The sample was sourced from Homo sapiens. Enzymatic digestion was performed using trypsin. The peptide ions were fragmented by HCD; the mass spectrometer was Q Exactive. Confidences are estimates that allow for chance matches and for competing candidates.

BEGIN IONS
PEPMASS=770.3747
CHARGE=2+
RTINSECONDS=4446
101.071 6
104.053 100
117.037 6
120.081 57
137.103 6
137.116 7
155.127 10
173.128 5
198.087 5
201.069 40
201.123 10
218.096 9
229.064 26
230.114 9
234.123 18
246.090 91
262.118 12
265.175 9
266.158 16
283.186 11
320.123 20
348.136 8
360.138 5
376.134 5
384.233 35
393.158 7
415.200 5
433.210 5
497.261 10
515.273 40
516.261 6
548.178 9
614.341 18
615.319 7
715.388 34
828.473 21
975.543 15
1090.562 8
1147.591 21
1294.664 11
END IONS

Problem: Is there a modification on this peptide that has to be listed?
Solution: Reportable modification: yes; a heavy SILAC label on K13.

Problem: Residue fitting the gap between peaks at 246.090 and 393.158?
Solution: Gap 147.068: phenylalanine (F), residue mass 147.068.

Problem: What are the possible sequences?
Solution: MNFGDFLTVMTQK(+8) [0.99]

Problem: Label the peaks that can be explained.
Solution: y1 = 155.127; y2 = 283.186; y3 = 384.233; y4 = 515.273; y5 = 614.341; y6 = 715.388; y7 = 828.473; y8 = 975.543; y9 = 1090.562; y10 = 1147.591; y11 = 1294.664; b2 = 246.090; b3 = 393.158; y1-H2O = 137.116; y2-H2O = 265.175; y2-NH3 = 266.158; y4-H2O = 497.261; b2-NH3 = 229.064; b3-NH3 = 376.134; b5-NH3 = 548.178; a2 = 218.096; TV-CO internal = 173.128; TV internal = 201.123; TQ internal = 230.114; NF-CO internal = 234.123; NF internal = 262.118; FGD internal = 320.123; GDFL internal = 433.210; immonium Q = 101.071; immonium M = 104.053; immonium F = 120.081